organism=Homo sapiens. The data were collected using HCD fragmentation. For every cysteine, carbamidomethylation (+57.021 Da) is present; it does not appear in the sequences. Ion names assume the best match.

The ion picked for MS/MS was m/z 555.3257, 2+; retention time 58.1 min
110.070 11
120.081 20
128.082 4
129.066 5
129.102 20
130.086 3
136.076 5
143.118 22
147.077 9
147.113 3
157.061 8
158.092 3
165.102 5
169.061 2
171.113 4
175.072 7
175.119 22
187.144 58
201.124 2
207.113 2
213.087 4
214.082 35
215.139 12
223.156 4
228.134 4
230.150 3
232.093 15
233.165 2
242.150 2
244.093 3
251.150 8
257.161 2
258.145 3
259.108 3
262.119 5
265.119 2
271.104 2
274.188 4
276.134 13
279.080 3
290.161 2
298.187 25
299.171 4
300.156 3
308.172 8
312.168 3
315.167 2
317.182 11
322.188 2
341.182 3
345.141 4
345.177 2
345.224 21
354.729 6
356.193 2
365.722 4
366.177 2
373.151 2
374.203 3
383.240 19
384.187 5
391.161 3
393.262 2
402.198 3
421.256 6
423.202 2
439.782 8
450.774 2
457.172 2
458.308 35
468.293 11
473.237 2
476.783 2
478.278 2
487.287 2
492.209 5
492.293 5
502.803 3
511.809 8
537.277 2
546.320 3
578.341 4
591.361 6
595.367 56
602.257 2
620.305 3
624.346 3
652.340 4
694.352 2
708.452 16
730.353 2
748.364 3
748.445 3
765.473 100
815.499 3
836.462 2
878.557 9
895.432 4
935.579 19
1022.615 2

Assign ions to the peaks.
175.119 = y1 | 274.188 = y2 | 345.224 = y3 | 458.308 = y4 | 595.367 = y5 | 298.187 = y5(2+) | 708.452 = y6 | 354.729 = y6(2+) | 765.473 = y7 | 383.240 = y7(2+) | 878.557 = y8 | 439.782 = y8(2+) | 935.579 = y9 | 468.293 = y9(2+) | 1022.615 = y10 | 511.809 = y10(2+) | 175.072 = b2 | 232.093 = b3 | 345.177 = b4 | 402.198 = b5 | 652.340 = b7 | 836.462 = b9 | 158.092 = y1-NH3 | 257.161 = y2-NH3 | 578.341 = y5-NH3 | 748.445 = y7-NH3 | 502.803 = y10-H2O(2+) | 157.061 = b2-H2O | 214.082 = b3-H2O | 384.187 = b5-H2O | 147.077 = a2 | 317.182 = a4 | 374.203 = a5 | 624.346 = a7 | 546.320 = p-H2O(2+) | 143.118 = GI-CO internal | 171.113 = GI internal | 223.156 = LH-CO internal | 228.134 = GIG internal | 251.150 = LH internal | 258.145 = SGI internal | 308.172 = GLH internal | 315.167 = SGIG internal | 322.188 = HLA internal | 421.256 = IGLH internal | 110.070 = immonium H

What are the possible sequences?
SSGIGLHLAVR - very high